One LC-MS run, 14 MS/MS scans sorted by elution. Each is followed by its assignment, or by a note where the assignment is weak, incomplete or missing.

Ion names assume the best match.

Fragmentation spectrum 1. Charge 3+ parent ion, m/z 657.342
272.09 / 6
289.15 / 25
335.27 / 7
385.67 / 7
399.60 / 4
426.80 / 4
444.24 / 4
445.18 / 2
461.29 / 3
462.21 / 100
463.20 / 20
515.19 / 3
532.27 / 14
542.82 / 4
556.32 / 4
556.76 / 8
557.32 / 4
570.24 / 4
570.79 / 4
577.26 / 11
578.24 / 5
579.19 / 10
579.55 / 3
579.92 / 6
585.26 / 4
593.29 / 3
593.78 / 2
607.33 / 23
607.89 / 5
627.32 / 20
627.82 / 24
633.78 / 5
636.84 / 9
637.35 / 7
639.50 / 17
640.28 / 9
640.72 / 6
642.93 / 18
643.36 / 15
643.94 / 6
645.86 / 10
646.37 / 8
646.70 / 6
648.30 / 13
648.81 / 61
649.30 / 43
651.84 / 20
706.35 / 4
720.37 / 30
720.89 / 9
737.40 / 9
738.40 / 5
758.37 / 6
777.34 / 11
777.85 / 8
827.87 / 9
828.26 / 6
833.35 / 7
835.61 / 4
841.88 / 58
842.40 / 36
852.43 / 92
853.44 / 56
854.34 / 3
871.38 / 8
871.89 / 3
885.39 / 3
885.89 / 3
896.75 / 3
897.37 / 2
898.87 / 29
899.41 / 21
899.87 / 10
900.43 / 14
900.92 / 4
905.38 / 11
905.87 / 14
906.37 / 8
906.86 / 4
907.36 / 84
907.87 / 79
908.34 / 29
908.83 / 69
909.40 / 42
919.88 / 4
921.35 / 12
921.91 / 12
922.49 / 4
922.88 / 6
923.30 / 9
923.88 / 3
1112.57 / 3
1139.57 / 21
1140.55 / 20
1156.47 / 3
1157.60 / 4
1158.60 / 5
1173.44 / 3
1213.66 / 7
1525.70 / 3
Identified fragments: no assignments
Candidate: unidentified

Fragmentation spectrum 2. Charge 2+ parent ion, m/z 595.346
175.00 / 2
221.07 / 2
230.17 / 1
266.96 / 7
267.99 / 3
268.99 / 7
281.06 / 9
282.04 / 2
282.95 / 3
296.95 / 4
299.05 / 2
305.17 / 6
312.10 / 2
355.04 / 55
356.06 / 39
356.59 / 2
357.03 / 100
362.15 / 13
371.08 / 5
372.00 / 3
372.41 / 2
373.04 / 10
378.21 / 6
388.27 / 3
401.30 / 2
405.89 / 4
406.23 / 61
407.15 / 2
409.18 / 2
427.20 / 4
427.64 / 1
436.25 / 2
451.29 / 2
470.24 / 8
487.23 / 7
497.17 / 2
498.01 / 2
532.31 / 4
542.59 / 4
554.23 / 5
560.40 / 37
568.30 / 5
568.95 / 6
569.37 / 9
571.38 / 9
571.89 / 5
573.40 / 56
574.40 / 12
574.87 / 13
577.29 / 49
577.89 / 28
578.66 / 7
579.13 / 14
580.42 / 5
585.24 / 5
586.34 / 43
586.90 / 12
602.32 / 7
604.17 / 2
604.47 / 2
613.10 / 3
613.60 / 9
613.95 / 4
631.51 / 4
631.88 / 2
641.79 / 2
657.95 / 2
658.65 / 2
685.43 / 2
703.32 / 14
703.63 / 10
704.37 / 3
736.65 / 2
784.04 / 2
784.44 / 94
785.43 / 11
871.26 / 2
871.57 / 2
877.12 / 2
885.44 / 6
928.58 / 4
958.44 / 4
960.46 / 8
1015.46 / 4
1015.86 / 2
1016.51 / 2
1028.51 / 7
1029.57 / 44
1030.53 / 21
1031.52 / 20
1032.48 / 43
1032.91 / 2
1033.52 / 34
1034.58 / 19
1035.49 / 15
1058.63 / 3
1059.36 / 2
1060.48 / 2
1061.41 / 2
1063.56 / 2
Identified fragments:
487.23,y5
784.44,y8 +PVT
406.23,b1 +[TMTpro]-T
602.32,b3 +PV
703.32,b4 +T
928.58,b7 +PAG
1015.46,b8 +S
373.04,y4-NH3
470.24,y5-NH3
571.38,y6-NH3
685.43,b4-H2O
378.21,a1
586.34,precursor-H2O^2+
407.15,b1 iso1
785.43,y8 iso1
Candidate: [TMTpro]-TPVTPAGSR
Posterior probability: 65%
Alternatives: none of these (35%)

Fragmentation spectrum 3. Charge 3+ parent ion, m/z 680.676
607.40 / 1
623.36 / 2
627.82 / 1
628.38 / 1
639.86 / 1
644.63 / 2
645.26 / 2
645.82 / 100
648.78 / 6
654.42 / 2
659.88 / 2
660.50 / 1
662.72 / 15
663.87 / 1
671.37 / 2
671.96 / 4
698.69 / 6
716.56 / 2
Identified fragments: no assignments
Candidate: [TMTpro]-DEWHLESDDGTK[TMTpro]
Posterior probability: 45%
Alternatives: none of these (55%)

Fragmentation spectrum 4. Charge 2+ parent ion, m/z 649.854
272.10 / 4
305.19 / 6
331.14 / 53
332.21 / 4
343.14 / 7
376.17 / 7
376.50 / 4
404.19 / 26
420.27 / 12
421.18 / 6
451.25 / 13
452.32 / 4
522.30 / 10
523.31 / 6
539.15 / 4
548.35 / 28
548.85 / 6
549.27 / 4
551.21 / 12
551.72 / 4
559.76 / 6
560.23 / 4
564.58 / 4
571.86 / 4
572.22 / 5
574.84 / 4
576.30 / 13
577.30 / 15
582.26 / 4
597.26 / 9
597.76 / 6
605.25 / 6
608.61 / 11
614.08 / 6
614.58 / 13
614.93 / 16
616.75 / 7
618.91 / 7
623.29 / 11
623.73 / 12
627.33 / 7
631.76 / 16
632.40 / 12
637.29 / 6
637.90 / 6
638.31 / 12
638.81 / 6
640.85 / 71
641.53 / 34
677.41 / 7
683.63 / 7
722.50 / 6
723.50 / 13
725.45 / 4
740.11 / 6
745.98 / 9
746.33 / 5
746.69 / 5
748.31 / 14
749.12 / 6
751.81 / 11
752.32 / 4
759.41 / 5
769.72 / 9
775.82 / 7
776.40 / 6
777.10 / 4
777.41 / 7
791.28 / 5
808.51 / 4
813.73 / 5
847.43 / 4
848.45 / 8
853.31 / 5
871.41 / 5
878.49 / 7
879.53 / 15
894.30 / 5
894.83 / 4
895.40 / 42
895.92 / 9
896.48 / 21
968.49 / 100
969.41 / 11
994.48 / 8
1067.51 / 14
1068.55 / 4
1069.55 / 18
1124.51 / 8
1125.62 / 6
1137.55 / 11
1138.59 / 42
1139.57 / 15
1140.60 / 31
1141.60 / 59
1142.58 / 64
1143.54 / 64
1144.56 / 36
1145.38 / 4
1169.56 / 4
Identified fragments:
331.14,y3 +VGR
748.31,y7
895.40,y8 +F
404.19,b1 +[TMTpro]-V
551.21,b2 +F
638.31,b3 +S
725.45,b4 +S
968.49,b6 +QD
1067.51,b7 +V
1124.51,b8 +G
376.17,a1
640.85,precursor-H2O^2+
749.12,y7 iso1
969.41,b6 iso1
1068.55,b7 iso1
1125.62,b8 iso1
Candidate: [TMTpro]-VFSSQDVGR
Posterior probability: 95%
Calculated monoisotopic mass: 1297.6951 Da
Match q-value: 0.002
Protein: Phosphatase YieH (KY5_4527, A0A291QDL7)
Order not fixed by the main ion series: Q5-D6

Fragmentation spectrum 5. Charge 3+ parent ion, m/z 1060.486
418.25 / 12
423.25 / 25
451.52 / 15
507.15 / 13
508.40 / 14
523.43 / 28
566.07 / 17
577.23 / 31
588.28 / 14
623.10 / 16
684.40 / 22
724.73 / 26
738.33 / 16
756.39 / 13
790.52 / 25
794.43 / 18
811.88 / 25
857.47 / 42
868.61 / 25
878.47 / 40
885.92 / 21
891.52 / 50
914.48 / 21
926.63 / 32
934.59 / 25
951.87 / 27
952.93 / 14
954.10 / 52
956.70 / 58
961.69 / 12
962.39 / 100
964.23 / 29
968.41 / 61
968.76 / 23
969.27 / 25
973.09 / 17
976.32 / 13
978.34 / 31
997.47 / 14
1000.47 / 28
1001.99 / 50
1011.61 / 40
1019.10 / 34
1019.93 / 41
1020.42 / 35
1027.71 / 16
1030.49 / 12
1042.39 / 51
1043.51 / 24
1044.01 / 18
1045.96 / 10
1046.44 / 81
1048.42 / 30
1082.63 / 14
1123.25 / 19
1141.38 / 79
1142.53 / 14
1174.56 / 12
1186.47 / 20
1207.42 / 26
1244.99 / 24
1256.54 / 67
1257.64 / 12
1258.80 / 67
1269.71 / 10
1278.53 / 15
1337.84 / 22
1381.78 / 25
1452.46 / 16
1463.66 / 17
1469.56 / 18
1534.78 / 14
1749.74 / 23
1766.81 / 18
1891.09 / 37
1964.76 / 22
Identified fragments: no assignments
Candidate: unidentified

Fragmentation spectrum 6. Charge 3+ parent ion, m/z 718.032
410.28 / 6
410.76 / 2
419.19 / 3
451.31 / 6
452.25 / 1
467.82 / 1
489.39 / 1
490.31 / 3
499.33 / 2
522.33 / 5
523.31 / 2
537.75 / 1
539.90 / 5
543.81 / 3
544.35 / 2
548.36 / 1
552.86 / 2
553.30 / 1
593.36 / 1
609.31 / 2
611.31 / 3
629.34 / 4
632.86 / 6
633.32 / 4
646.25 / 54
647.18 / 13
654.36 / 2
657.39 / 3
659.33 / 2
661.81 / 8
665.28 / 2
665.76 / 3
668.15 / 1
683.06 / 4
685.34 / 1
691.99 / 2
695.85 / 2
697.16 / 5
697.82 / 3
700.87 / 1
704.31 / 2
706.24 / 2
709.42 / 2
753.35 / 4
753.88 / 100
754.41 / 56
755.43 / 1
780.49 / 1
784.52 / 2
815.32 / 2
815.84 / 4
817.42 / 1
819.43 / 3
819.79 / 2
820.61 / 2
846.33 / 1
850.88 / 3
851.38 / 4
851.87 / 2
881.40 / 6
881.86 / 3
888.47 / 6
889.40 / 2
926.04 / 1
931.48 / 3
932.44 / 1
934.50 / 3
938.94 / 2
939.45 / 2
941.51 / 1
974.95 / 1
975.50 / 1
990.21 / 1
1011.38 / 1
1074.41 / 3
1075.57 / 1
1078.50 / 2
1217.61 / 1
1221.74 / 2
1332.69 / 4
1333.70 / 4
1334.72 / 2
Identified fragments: no assignments
Candidate: no peptide assigned

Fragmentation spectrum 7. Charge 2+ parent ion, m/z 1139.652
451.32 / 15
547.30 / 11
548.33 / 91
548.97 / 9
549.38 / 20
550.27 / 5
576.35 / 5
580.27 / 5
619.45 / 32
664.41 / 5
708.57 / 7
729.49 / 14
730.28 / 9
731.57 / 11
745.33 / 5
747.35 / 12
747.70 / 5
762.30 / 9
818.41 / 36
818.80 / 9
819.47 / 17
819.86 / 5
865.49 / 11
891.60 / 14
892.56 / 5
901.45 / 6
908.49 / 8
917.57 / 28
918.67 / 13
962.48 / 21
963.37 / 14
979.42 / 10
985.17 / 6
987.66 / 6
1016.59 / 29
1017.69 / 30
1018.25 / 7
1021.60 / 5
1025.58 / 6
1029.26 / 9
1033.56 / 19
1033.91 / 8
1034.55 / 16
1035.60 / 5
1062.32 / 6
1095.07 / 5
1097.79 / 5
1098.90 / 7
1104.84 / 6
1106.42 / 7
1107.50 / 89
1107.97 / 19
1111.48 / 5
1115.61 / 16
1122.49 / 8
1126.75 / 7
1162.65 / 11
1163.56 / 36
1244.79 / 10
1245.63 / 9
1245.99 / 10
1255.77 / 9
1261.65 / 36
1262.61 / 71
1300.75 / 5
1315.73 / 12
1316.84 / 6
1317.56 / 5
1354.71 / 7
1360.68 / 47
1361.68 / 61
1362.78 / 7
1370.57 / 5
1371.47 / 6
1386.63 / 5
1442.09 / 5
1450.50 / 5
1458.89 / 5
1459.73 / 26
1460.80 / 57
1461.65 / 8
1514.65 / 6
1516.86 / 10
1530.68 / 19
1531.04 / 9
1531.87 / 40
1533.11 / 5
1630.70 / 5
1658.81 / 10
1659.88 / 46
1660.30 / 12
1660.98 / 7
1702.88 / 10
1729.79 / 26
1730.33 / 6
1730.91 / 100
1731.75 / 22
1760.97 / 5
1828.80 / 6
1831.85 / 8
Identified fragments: no assignments
Candidate: unidentified

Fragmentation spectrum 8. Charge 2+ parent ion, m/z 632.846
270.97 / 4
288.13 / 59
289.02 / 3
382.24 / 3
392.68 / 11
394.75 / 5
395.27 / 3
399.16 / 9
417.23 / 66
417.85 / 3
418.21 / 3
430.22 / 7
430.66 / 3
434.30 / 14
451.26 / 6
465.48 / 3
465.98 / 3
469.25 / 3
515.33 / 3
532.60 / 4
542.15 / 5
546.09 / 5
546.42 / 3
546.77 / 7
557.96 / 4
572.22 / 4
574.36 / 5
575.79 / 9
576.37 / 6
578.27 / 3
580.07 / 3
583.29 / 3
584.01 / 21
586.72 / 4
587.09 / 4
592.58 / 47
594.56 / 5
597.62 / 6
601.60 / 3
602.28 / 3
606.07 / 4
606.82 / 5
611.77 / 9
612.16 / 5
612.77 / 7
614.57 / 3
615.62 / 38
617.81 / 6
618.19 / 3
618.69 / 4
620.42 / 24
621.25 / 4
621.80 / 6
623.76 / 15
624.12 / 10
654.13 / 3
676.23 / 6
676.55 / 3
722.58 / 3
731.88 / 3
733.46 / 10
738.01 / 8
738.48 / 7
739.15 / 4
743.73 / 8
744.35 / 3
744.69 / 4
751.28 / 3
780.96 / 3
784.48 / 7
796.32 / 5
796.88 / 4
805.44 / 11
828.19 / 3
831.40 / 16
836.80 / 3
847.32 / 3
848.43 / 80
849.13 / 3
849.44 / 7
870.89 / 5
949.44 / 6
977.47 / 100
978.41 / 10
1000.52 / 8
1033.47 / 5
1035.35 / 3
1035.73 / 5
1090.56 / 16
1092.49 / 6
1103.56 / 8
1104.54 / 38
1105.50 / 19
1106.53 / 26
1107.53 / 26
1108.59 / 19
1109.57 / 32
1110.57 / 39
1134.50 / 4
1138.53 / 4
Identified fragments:
288.13,y2 +LR
417.23,y3 +E
831.40,y6 +WLD
434.30,b1 +[TMTpro]-E
620.42,b2 +W
733.46,b3 +L
848.43,b4 +D
977.47,b5 +E
1090.56,b6 +L
399.16,y3-H2O
602.28,b2-H2O
623.76,precursor-H2O^2+
621.25,b2 iso1
978.41,b5 iso1
Candidate: [TMTpro]-EWLDELR
Posterior probability: 70%
Alternatives: none of these (30%)

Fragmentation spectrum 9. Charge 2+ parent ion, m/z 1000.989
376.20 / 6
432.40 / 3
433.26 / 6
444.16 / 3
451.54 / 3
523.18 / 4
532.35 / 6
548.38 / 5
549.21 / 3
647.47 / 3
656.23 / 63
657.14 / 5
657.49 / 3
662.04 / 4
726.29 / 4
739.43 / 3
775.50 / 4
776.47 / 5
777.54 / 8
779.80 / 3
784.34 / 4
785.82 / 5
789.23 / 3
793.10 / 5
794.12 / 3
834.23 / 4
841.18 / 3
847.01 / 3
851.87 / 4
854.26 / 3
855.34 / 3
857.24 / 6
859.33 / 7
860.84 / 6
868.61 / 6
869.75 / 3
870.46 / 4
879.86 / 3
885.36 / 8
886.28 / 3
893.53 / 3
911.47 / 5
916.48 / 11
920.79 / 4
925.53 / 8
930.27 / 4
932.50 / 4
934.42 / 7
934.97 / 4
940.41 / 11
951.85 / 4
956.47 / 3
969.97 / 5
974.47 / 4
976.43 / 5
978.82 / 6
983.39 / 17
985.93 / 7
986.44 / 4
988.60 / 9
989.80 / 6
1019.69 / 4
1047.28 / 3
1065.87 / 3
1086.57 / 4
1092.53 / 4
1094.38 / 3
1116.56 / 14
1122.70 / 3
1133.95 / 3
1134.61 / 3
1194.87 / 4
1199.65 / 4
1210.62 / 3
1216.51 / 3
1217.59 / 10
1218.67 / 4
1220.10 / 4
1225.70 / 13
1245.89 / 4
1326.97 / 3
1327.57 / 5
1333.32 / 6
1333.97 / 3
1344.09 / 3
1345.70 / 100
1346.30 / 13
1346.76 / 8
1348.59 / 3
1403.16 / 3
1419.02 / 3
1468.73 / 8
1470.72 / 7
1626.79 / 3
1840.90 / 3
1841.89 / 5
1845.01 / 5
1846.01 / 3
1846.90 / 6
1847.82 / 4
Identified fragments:
444.16,y3 +YFD
656.23,y5 +PD
784.34,y6 +Q
885.36,y7 +T
1468.73,y12
775.50,b4
988.60,b6 +NV
1116.56,b7 +Q
1217.59,b8 +T
1345.70,b9 +Q
1094.38,y9-H2O
1199.65,b8-H2O
657.14,y5 iso1
886.28,y7 iso1
1218.67,b8 iso1
Candidate: [TMTpro]-LDELNVQTQPDYFD
Posterior probability: 90%
Calculated monoisotopic mass: 1999.9699 Da
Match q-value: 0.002
Protein: Putative secreted protein (KY5_0950c, A0A291Q380)
Order not fixed by the main ion series: L1-D2, E3-L4, N5-V6, P10-D11, Y12-D14

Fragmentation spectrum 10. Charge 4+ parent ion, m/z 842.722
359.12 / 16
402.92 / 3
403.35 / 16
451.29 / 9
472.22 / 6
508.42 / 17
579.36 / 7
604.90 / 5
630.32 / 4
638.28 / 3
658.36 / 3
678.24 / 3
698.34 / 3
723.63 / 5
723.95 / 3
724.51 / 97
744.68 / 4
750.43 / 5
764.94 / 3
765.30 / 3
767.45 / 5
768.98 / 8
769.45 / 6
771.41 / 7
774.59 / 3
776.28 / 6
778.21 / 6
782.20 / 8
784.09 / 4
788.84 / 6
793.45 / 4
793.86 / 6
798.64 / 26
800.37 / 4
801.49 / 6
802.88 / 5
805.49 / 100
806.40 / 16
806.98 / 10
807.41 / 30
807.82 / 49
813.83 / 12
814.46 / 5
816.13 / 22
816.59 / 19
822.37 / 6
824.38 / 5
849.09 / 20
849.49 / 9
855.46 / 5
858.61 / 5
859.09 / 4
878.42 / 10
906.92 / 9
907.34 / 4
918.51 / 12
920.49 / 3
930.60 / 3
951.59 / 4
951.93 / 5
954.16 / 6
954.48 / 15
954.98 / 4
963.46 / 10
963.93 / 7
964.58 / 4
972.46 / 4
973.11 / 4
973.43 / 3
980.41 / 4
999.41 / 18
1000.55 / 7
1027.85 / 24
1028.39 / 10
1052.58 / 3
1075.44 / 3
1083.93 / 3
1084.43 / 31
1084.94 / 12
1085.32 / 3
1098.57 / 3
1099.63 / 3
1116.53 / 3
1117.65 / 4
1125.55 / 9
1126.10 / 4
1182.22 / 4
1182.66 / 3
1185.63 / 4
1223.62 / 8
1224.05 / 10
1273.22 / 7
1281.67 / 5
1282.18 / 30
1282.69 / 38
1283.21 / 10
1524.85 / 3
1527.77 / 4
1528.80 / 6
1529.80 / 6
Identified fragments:
451.29,y1 +K[TMTpro]
508.42,y2 +G
579.36,y3 +A
805.49,y5 +PE
403.35,y5^2+
918.51,b6
724.51,b8^2+ +PK[TMTpro]
951.59,b12^2+
1125.55,b16^2+
1182.22,b17^2+ +L
1282.69,b19^2+ +TV
1223.62,b18-H2O^2+
806.40,y5 iso1
Candidate: [TMTpro]-WDVAAAPK[TMTpro]PGNWGGSFLTVPEAGK[TMTpro]
Posterior probability: 99%
Calculated monoisotopic mass: 3366.8546 Da
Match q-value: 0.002
Protein: Putative sugar binding secreted protein (KY5_2940, A0A291Q8S2)
Order not fixed by the main ion series: W1-A6, P7-K8, P9-W12, G13-F16, T18-V19, P20-E21

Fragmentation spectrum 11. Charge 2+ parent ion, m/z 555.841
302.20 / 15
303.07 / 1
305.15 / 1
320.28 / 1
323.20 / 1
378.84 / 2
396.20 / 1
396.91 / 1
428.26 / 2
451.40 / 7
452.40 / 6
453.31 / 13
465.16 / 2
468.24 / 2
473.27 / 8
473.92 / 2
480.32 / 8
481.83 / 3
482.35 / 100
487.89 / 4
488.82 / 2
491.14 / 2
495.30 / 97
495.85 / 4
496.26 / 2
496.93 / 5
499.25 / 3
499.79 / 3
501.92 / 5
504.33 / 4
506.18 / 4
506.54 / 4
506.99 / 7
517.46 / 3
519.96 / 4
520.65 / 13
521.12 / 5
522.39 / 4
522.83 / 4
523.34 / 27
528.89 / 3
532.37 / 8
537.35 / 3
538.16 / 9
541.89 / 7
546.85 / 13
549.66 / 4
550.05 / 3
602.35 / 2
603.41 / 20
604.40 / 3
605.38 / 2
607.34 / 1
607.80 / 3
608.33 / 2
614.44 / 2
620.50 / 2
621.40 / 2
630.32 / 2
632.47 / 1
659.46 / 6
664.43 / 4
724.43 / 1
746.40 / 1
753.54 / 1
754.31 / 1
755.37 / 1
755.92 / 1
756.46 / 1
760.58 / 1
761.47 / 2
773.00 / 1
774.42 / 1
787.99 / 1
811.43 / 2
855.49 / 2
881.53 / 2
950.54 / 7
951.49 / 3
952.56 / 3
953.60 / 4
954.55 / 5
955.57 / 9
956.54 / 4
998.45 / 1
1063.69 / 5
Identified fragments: no assignments
Candidate: unassigned

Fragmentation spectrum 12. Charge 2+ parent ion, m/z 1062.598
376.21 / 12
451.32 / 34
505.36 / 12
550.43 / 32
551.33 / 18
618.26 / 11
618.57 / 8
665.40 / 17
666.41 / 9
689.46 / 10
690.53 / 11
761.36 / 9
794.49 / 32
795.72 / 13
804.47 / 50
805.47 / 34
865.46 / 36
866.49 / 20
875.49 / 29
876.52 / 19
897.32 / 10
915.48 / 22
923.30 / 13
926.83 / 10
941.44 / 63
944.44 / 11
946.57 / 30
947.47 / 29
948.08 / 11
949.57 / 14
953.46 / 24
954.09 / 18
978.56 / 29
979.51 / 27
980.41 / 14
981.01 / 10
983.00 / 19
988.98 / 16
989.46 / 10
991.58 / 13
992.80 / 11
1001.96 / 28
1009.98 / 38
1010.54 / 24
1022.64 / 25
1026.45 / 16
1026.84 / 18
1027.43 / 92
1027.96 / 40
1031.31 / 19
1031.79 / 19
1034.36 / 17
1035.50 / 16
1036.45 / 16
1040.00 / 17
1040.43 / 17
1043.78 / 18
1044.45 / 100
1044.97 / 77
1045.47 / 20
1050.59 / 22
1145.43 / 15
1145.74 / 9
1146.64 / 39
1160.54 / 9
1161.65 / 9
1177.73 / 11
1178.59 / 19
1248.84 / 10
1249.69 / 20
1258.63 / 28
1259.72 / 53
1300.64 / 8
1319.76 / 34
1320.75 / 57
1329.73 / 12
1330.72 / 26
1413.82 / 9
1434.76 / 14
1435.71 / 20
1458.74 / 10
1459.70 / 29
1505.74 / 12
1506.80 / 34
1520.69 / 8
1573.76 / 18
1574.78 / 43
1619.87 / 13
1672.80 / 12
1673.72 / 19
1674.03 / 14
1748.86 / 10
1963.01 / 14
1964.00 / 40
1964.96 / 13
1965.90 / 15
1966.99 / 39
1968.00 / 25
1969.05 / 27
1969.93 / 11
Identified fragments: no assignments
Candidate: unknown

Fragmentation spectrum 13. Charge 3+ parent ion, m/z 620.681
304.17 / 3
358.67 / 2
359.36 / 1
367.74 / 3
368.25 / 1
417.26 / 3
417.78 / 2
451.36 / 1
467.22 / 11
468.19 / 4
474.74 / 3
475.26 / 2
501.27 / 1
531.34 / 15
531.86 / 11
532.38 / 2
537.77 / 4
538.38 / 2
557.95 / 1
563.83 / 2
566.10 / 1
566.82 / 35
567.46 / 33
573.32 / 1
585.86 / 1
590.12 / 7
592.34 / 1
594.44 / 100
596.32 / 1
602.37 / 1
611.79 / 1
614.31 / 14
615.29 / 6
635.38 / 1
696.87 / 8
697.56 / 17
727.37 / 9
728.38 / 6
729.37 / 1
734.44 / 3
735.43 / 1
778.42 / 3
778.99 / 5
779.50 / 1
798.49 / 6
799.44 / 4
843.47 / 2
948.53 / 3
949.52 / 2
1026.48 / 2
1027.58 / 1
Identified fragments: no assignments
Candidate: unassigned

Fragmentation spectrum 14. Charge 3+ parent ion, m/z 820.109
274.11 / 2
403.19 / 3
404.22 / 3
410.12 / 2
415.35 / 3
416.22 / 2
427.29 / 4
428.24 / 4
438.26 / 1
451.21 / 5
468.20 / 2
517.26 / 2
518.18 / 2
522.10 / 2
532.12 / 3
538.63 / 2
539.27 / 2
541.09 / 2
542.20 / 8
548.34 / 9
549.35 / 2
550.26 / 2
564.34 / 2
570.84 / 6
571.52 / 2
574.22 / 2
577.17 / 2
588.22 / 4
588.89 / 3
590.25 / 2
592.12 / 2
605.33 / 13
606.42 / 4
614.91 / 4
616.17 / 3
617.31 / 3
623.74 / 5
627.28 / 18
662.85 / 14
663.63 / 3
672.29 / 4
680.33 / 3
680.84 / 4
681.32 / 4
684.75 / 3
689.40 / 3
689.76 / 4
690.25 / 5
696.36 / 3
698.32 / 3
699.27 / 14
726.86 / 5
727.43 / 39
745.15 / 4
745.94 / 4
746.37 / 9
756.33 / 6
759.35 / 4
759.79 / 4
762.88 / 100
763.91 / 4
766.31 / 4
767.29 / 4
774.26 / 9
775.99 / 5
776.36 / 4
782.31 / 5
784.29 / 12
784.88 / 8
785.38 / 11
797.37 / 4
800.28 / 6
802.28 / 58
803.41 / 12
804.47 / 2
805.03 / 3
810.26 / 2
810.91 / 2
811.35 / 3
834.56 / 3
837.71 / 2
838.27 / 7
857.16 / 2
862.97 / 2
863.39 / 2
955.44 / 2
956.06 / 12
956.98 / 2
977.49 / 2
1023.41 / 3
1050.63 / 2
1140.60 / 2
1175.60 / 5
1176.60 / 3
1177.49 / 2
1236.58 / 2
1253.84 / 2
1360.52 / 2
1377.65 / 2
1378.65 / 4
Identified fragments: no assignments
Candidate: unassigned

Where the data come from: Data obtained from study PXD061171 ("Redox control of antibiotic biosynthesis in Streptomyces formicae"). The sample analysed here came from Streptomyces formicae. Experimental condition: material: whole-cell biomass; medium: SFM agar; time: 5 days growth. For digestion, trypsin was used. Tandem mass spectra were obtained on Orbitrap Eclipse by means of CID fragmentation. Fragment tolerance: 0.5 m/z.